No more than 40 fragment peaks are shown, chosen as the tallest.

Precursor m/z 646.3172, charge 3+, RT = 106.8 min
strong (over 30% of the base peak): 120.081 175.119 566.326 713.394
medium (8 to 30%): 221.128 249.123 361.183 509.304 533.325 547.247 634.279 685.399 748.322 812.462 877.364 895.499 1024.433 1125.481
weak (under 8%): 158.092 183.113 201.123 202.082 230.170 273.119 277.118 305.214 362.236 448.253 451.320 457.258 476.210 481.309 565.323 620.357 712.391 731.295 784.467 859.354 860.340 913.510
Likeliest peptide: [TMTpro]-GFGFVTFENSADADR
Confidence in the match: 99%
Modifications: a TMTpro tag on the N-terminus | Formula: C80[13C]7H126N20[15N]2O28 | Theoretical neutral mass: 1935.9287 Da | Observed mass: 1935.930 Da
Peak assignments:
| m/z | ion |
|---|---|
| 120.081 | F immonium |
| 713.394 | b4 |
| 566.326 | b3 |
| 175.119 | y1 |
| 685.399 | a4 |
| 361.183 | y3 |
| 748.322 | y7 |
| 221.128 | int(TF-CO) |
| 877.364 | y8 |
| 812.462 | b5 |
| 634.279 | y6 |
| 895.499 | b6-H2O |
| 1024.433 | y9 |
| 249.123 | int(TF) |
| 1125.481 | y10 |
| 509.304 | b2 |
| 547.247 | y5 |
| 731.295 | y7-NH3 |
| 362.236 | b1 |
| 476.210 | y4 |
| 913.510 | b6 |
| 860.340 | y8-NH3 |
| 859.354 | y8-H2O |
| 273.119 | y2-NH3 |
| 277.118 | int(FE) |
| 158.092 | y1-NH3 |
| 183.113 | int(VT-H2O) |
| 784.467 | a5 |
| 201.123 | int(VT) |
| 481.309 | a2 |
| 305.214 | cleaved tag |
| 202.082 | int(NS) |

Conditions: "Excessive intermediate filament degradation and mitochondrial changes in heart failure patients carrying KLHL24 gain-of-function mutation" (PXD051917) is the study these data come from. Biological source: Homo sapiens. The peptides result from digestion with trypsin. The measurements used Orbitrap Exploris 480 as the mass spectrometer and HCD for fragmentation.